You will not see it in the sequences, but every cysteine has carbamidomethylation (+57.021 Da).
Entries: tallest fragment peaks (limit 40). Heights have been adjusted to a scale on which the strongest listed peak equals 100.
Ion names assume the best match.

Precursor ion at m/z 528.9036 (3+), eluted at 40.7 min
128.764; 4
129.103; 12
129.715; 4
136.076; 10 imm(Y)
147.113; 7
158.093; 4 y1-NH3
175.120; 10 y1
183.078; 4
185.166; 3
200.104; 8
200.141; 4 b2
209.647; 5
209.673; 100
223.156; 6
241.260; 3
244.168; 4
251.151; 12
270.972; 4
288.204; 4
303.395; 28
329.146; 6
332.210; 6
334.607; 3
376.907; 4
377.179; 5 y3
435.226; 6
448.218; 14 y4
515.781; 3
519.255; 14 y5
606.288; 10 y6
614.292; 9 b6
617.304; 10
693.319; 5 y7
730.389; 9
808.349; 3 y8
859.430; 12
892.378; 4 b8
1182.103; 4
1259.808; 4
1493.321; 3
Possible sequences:
1. KANQGDYDSSAASDR, probability 99%
Mods: none | Molecular formula: C62H97N21O28 | Mass error: +4.9 ppm | Explained intensity: 25% | Backbone bonds with an ion: 9 of 14 | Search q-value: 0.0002 | Source protein: GEO02620p1 (Dmel\CG42497, E1JGR3) | Taxon: Drosophila melanogaster | Observed mass: 1583.689 Da | Order not fixed by the main ion series: K1-A2, N3-D6, S13-D14
Apparently also in the isolation window: AQEIAQENR (2+), giving b2 at 200.104, b3 at 329.146, y5 at 617.304, y6 at 730.389, y7 at 859.430

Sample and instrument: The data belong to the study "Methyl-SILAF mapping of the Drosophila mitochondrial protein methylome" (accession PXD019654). Sample origin: Drosophila melanogaster. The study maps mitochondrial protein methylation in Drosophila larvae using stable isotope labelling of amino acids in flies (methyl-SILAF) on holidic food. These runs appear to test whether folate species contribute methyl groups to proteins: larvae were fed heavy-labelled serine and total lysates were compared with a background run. Peptides were produced with trypsin as the protease. Precursors were fragmented using HCD.